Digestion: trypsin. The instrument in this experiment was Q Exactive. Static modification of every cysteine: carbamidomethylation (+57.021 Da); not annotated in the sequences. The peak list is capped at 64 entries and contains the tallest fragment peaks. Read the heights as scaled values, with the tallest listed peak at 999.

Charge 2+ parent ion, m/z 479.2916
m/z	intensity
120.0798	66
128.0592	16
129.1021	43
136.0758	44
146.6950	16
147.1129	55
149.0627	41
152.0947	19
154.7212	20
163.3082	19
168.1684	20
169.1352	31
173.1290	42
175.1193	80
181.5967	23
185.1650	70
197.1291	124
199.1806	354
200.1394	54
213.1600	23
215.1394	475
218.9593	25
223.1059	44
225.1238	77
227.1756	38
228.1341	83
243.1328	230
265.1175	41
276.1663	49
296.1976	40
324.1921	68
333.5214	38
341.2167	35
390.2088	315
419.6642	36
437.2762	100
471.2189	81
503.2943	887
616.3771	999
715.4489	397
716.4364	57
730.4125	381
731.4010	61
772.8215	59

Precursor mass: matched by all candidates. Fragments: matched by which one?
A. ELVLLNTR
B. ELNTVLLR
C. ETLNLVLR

Answer: A

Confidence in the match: 99%
Peak annotations: 175.1193 (y1), 185.1650 (internal-LV-28), 199.1806 (internal-LL-28), 200.1394 (internal-LN-28), 213.1600 (internal-LV), 215.1394 (a2), 225.1238 (b2-18), 227.1756 (internal-LL), 228.1341 (internal-LN), 243.1328 (b2), 276.1663 (y2), 324.1921 (b3-18), 341.2167 (internal-LLN), 390.2088 (y3), 437.2762 (b4-18), 503.2943 (y4), 616.3771 (y5), 715.4489 (y6)